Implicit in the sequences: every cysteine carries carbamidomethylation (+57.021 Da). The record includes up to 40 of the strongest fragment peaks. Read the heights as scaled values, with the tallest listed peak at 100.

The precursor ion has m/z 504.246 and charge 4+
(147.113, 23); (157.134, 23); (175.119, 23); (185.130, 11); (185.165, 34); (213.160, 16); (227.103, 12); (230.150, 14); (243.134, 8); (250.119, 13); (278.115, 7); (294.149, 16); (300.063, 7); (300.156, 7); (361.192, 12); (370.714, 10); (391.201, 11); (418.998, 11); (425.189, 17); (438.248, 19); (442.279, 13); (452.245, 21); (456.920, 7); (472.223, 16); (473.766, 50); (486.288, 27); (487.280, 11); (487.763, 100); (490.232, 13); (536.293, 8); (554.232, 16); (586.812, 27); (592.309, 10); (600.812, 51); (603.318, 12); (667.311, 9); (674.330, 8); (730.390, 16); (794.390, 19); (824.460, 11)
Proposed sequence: RLREQGYAPEM[Oxidation]IEMM[Oxidation]K
Probability: 0.90
Could also be: RLREQGYAPEM[Oxidation]IEM[Oxidation]MK (0.05)
Molecular formula: C84H140N24O27S3
Monoisotopic mass: 2012.9482 Da
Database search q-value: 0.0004
Neutral mass: 2012.955 Da
Residues the ladder does not order: R1-G6
Peaks accounted for, assuming the first: y1 at 147.113, y2-CH4SO at 230.150, y2 at 294.149, y3-CH4SO at 361.192, b6++ at 370.714, y3 at 425.189, b7++ at 452.245, b8++ at 487.763, y4-CH4SO at 490.232, b9++ at 536.293, y4 at 554.232, b10++ at 600.812, y5-CH4SO at 603.318, y5 at 667.311, b11++ at 674.330

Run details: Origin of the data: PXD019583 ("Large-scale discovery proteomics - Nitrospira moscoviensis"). Species sampled: Nitrospira moscoviensis. The sample: strain: M-1; genome: NZ_CP011801.1; material: cells; medium: NOB mineral salts medium with nitrite; setting: membrane bioreactor, steady state; extract: membrane protein fraction (DDM solubilised). Protein cleavage by trypsin. Spectra from Q Exactive.